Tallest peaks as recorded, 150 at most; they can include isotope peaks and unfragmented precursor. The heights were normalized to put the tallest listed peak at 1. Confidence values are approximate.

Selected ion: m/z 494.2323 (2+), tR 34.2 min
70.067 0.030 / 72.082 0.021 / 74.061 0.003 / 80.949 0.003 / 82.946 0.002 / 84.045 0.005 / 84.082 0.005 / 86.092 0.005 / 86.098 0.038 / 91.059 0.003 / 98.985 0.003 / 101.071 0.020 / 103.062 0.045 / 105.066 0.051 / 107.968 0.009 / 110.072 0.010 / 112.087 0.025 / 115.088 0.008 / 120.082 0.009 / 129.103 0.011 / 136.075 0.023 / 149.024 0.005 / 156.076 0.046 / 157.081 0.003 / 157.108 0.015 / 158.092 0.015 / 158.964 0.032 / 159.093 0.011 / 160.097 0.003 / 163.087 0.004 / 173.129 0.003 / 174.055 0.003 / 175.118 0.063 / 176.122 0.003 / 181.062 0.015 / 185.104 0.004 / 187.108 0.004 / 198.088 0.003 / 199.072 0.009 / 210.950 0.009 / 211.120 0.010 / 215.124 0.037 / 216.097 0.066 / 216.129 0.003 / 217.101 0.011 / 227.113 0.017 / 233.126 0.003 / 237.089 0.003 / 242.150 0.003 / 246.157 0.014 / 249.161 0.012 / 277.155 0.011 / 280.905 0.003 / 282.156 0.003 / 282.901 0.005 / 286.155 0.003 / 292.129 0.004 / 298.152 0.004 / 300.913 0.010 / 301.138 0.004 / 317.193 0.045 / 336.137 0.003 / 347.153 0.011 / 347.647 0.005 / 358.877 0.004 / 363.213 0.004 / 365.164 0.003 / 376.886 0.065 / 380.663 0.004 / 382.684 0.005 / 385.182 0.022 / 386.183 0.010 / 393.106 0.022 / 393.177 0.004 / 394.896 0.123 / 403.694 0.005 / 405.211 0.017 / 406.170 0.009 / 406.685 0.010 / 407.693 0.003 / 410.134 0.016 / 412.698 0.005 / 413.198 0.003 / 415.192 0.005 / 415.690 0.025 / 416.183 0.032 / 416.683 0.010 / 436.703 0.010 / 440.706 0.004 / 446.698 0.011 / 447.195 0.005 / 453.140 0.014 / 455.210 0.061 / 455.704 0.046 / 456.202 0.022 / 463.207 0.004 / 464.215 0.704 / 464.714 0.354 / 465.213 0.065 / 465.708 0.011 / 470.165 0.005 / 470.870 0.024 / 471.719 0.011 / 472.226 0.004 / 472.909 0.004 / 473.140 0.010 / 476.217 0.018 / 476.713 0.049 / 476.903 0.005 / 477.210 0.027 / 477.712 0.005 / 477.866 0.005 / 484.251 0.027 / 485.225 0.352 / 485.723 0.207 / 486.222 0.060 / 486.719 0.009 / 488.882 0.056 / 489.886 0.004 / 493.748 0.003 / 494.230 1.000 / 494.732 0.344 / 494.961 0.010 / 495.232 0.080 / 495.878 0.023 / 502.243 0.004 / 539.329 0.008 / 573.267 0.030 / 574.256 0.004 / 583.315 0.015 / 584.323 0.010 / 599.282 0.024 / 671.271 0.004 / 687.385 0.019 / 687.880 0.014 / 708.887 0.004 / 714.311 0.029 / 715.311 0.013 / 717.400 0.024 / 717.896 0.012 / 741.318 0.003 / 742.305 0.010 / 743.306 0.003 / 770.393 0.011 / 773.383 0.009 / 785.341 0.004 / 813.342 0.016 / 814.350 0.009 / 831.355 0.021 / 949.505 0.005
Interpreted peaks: 175.12 y1 +R | 246.16 y2 +A | 317.19 y3 +A | 470.17 y4 +D[Cation:Ca] | 292.13 y5^2 +L | 412.70 y7^2 +LQ | 277.16 b2 +YL | 405.21 b3 +Q | 671.27 b5 +LD[Cation:Ca] | 742.31 b6 +A | 813.34 b7 +A | 157.11 y1-18 | 158.09 y1-17 | 453.14 y4-17 | 347.15 y6-18^2 | 347.65 y6-17^2 | 403.69 y7-18^2 | 249.16 a2 | 714.31 a6 | 485.23 p-18^2 | 494.23 p^2 | 84.05 Q-17 immonium | 86.10 L/I immonium | 101.07 Q immonium | 112.09 R-17 immonium | 136.08 Y immonium | 176.12 y1 iso1 | 413.20 y7^2 iso1 | 485.72 p-18^2 iso1 | 486.22 p-18^2 iso2 | 486.72 p-18^2 iso3 | 494.73 p^2 iso1 | 495.23 p^2 iso2 | 715.31 a6 iso1 | 743.31 b6 iso1 | 814.35 b7 iso1
Proposed peptide: YLQLDAAR with a calcium ion in place of two protons (+37.947 Da); the site is not settled, probability 0.40

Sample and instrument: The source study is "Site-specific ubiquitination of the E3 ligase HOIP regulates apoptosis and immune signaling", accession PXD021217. This sample is of Homo sapiens origin. The sample: strain: HEK293T; material: cells; extract: GST-linear TUBE pulldown, in-gel tryptic digest. The proteins underwent trypsin digestion. Mass spectrometer Q Exactive, fragmentation HCD.